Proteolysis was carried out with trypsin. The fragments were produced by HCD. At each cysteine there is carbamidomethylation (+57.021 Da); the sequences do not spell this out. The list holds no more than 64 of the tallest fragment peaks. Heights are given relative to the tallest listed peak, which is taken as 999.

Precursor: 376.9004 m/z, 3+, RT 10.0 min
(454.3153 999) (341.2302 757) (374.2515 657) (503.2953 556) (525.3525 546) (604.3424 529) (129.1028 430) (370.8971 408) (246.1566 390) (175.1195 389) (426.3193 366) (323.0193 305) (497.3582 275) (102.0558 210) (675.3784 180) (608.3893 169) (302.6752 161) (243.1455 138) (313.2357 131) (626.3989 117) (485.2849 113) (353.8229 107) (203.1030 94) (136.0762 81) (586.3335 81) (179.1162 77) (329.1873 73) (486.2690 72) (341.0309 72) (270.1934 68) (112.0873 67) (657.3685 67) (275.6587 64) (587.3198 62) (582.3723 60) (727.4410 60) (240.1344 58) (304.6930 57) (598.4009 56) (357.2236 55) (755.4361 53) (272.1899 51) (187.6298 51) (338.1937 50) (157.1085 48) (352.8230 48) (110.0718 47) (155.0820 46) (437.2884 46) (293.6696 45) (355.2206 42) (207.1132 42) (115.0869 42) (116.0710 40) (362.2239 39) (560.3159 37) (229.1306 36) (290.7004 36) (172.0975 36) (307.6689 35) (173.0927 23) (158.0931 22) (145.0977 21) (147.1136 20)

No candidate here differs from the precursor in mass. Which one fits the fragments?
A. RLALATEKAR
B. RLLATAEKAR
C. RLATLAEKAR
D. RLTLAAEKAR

Choose A, RLALATEKAR. The number of matched b and y ions is 15 for A, 11 for B, 9 for C and 8 for D.

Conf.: confident, 99%
Peak labels:
| m/z | ion |
|---|---|
| 102.0558 | Imm-E |
| 112.0873 | Imm-R-NH3 |
| 145.0977 | AT-CO internal |
| 155.0820 | AT-H2O internal |
| 157.1085 | y1-H2O |
| 158.0931 | y1-NH3 |
| 173.0927 | AT internal |
| 175.1195 | y1 |
| 179.1162 | y3-NH3++ |
| 187.6298 | y3++ |
| 229.1306 | y2-NH3 |
| 243.1455 | y4-H2O++ |
| 246.1566 | y2 |
| 270.1934 | b2 |
| 293.6696 | y5-H2O++ |
| 302.6752 | y5++ |
| 313.2357 | a3 |
| 329.1873 | y6-H2O++ |
| 338.1937 | y6++ |
| 341.2302 | b3 |
| 357.2236 | y3-NH3 |
| 370.8971 | p-H2O+++ |
| 374.2515 | y3 |
| 426.3193 | a4 |
| 437.2884 | b4-NH3 |
| 454.3153 | b4 |
| 485.2849 | y4-H2O |
| 486.2690 | y4-NH3 |
| 497.3582 | a5 |
| 503.2953 | y4 |
| 525.3525 | b5 |
| 586.3335 | y5-H2O |
| 587.3198 | y5-NH3 |
| 598.4009 | a6 |
| 604.3424 | y5 |
| 608.3893 | b6-H2O |
| 626.3989 | b6 |
| 657.3685 | y6-H2O |
| 675.3784 | y6 |
| 755.4361 | b7 |